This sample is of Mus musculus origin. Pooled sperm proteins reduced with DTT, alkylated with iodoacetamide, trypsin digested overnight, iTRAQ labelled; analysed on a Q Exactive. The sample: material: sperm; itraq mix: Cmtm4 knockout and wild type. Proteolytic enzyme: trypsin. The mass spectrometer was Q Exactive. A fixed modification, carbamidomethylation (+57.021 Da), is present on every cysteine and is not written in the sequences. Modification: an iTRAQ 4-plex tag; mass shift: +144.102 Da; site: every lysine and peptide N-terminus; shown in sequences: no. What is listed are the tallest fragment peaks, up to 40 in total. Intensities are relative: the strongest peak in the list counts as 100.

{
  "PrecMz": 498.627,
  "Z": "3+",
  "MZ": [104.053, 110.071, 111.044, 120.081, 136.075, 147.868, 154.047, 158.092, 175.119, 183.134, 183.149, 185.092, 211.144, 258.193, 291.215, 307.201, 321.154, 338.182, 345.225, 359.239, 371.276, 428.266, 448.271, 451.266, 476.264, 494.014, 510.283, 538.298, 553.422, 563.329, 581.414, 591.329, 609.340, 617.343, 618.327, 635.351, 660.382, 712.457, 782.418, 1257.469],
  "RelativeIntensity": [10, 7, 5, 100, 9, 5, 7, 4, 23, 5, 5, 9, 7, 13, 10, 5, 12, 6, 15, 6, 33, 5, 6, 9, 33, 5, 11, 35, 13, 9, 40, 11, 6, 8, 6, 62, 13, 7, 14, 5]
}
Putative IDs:
1. ILPIMFPSLYR: 99%
Molecular formula: C70[13C]3H116N15[15N]O15S; Bond coverage: 9 of 10; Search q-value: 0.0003; Precursor neutral mass: 1492.859 Da; Stretches of unproven order: P3-I4
Peaks accounted for: 175.12 (y1), 338.18 (y2), 451.27 (y3), 538.30 (y4), 635.35 (y5), 782.42 (y6), 258.19 (b1), 371.28 (b2), 581.41 (b4), 712.46 (b5), 158.09 (y1-17), 321.15 (y2-17), 617.34 (y5-18), 618.33 (y5-17), 553.42 (a4), 183.15 (int. LP-28), 185.09 (int. PS), 211.14 (int. LP), 104.05 (imm. M), 120.08 (imm. F), 136.08 (imm. Y)